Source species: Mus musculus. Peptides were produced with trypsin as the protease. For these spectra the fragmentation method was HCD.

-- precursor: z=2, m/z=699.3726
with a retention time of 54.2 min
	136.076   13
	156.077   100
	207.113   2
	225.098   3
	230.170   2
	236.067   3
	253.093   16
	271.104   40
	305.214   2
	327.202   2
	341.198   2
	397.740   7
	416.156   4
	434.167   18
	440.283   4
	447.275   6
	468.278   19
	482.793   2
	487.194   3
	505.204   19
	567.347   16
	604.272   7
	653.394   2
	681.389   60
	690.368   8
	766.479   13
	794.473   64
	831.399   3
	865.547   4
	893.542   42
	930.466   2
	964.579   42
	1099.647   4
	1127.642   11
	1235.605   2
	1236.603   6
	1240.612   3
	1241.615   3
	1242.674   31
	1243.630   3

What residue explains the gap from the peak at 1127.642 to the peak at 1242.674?
With a residue mass of 115.027, aspartate (D) matches the gap of 115.032.

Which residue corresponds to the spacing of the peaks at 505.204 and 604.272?
A difference of 99.068 is observed; it matches valine (V), residue mass 99.068.

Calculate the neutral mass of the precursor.
Subtract 1.00728 from the m/z and multiply the result by 2: 1396.731 Da.

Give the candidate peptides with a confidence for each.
{"(tmtpro)-YVNIVAYDH": "near certain, 99%"}

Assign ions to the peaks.
156.077 [y1 +H]; 271.104 [y2 +D]; 434.167 [y3 +Y]; 505.204 [y4 +A]; 604.272 [y5 +V]; 831.399 [y7 +NI]; 930.466 [y8 +V]; 468.278 [b1 +(tmtpro)-Y]; 567.347 [b2 +V]; 681.389 [b3 +N]; 794.473 [b4 +I]; 893.542 [b5 +V]; 964.579 [b6 +A]; 1127.642 [b7 +Y]; 1242.674 [b8 +D]; 253.093 [y2-H2O]; 416.156 [y3-H2O]; 487.194 [y4-H2O]; 440.283 [a1]; 653.394 [a3]; 766.479 [a4]; 865.547 [a5]; 1099.647 [a7]; 690.368 [precursor-H2O++]; 327.202 [int VNI]; 136.076 [immonium Y]; 305.214 [whole tag]